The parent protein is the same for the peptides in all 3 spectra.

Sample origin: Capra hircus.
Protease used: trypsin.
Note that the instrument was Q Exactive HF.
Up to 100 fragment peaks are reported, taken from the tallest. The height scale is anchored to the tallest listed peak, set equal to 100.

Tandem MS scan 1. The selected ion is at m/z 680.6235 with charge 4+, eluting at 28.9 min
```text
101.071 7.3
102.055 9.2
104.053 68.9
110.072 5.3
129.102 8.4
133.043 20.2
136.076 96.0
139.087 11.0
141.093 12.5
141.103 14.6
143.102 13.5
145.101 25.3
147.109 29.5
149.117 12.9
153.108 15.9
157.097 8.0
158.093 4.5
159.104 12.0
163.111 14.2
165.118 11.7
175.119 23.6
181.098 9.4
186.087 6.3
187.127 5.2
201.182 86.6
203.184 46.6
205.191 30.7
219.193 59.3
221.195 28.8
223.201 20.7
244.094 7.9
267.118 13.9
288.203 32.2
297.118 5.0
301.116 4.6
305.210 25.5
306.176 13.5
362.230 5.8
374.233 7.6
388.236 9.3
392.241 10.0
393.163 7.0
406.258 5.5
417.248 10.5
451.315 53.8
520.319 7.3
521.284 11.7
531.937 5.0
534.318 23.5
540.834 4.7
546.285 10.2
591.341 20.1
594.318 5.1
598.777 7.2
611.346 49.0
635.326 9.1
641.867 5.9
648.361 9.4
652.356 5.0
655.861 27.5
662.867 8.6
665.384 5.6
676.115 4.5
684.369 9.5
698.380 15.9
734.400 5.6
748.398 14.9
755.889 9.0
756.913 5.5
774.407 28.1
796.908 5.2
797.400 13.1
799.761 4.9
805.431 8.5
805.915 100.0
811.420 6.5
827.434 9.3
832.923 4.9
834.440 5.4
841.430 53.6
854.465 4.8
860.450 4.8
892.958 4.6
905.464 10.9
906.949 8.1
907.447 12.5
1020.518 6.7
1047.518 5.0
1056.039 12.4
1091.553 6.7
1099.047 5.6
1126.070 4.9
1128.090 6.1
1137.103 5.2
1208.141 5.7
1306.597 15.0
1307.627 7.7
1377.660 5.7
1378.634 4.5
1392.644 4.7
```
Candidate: [iTRAQ8plex]-TQNK[iTRAQ8plex]EDC[Carbamidomethyl]SGLK[iTRAQ8plex]EELR
Reliability: confident, 99%
Could also be: none close
Peak labels: b9-H2O^2 805.915, y2 288.203, intact tag 305.210, y1 175.119, b2 534.318, imm(C(cam)) 133.043, y9^2 698.380, y3 417.248, y4 546.285, b3 648.361, imm(E) 102.055, y10^2 755.889, b6^2 662.867, imm(Q) 101.071, b13^3 811.420, b13-NH3^2 1208.141, b1 406.258, b4^2 540.834, prec-H2O^4 676.115, y1-NH3 158.093

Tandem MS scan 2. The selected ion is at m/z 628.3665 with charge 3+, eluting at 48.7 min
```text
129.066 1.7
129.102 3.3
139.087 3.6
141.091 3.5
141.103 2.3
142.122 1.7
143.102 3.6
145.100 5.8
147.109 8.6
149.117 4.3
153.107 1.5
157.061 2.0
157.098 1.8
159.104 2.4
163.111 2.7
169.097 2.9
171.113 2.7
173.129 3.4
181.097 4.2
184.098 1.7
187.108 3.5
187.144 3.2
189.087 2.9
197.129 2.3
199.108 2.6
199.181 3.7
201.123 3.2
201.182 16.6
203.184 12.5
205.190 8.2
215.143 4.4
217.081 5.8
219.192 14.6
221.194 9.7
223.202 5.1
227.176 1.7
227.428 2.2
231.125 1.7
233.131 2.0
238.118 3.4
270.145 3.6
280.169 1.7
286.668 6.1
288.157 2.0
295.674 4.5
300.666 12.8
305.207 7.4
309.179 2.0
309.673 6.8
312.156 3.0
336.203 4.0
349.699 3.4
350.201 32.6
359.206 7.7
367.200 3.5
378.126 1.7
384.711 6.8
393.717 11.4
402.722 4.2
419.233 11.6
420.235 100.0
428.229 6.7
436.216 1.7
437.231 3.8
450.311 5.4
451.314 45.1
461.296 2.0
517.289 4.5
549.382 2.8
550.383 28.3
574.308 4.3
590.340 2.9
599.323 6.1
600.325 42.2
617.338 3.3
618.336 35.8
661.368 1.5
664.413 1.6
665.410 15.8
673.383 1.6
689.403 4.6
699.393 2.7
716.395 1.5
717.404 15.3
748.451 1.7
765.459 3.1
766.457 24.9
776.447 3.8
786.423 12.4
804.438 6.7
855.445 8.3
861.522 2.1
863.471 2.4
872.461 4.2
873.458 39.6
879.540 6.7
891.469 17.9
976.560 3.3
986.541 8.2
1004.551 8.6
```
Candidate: [iTRAQ8plex]-DPTVSSLLTDVK[iTRAQ8plex]
Reliability: confident, 99%
Could also be: none close
Peak labels: b1 420.235, y1 451.314, b3-H2O 600.325, b6-H2O 873.458, b3 618.336, y2 550.383, y4 766.457, b6 891.469, y3 665.410, b4 717.404, b5-H2O 786.423, b7 1004.551, b7-H2O 986.541, y5 879.540, b5 804.438, int. TD 217.081, b2 517.289, int. PT-H2O 181.097, int. LL-CO 199.181, int. VS 187.108, int. TV-CO 173.129, a7 976.560, int. TV 201.123, a3 590.340, int. TD-CO 189.087, int. VS-H2O 169.097, b4-H2O 699.393, int. PT-CO 171.113, int. PT 199.108, a6 863.471, y5-H2O 861.522, y4-H2O 748.451, int. LL 227.176

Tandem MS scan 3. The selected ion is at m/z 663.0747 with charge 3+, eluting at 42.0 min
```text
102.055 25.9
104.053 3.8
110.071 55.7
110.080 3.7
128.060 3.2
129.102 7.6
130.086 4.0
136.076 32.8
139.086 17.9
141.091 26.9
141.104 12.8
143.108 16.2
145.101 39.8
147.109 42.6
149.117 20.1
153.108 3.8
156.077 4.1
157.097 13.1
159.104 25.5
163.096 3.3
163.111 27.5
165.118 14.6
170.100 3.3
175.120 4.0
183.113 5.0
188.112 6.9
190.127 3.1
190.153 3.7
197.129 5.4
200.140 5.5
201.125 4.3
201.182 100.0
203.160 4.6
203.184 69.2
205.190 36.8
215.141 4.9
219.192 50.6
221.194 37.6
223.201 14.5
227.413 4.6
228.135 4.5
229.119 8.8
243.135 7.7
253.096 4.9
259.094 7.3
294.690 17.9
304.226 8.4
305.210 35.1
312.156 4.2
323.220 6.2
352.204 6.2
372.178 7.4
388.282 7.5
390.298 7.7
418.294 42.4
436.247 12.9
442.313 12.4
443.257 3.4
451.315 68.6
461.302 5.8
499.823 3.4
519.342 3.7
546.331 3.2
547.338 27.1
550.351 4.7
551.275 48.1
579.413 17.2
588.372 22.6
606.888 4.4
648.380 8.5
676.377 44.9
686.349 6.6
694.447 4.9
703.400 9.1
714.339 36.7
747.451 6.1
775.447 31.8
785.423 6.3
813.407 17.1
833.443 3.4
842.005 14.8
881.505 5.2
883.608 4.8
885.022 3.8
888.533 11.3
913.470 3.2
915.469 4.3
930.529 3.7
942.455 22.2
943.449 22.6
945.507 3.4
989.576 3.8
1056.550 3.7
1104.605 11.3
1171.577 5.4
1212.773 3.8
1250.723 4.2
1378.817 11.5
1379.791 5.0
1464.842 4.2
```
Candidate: [iTRAQ8plex]-LEEVLTDK[iTRAQ8plex]K[iTRAQ8plex]
Reliability: confident, 99%
Could also be: none close
Peak labels: y1 451.315, b3 676.377, b1 418.294, intact tag 305.210, b4 775.447, b2 547.338, imm(E) 102.055, y2^2 442.313, b7 1104.605, b5 888.533, a3 648.380, a1 390.298, a4 747.451, y2 883.608, y4^2 550.351, y5^2 606.888, b6 989.576, y5 1212.773, a2 519.342, y3^2 499.823

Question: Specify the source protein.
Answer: Glutathione S-transferase omega (LOC102190016, A0A452E5X4).

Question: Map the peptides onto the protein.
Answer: TQNKEDCSGLKEELR (133-147), LEEVLTDKK (153-161), DPTVSSLLTDVK (209-220).

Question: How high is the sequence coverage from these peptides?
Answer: The covered part amounts to 36 of 241 residues (15%).